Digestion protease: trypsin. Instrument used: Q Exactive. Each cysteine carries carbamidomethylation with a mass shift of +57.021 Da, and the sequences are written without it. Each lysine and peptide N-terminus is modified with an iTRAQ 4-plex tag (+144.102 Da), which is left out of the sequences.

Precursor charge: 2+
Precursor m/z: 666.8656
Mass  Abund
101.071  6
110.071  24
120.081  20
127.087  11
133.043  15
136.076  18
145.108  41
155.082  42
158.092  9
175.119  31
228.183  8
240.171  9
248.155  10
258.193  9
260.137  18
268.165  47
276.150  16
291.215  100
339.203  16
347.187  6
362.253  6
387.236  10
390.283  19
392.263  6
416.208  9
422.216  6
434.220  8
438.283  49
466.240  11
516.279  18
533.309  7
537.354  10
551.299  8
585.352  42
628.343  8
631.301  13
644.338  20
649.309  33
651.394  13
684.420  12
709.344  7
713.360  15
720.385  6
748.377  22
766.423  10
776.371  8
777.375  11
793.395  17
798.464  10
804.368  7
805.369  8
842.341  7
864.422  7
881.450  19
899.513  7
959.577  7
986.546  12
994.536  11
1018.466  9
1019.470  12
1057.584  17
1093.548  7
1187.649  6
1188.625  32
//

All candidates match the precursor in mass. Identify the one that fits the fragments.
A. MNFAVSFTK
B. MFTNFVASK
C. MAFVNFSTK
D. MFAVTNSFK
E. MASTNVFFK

E
The number of matched b and y ions is 4 for A, 3 for B, 6 for C, 4 for D and 13 for E.

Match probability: 99%
Fragment ions: 291.215 (y1), 438.283 (y2), 585.352 (y3), 145.108 (tag ion), 649.309 (b5), 748.377 (b6), 120.081 (Imm-F), 1057.584 (y8), 276.150 (b1), 631.301 (b5-H2O), 684.420 (y4), 986.546 (y7), 798.464 (y5), 248.155 (a1), 416.208 (b3-H2O), 434.220 (b3), 899.513 (y6), 347.187 (b2), 720.385 (a6)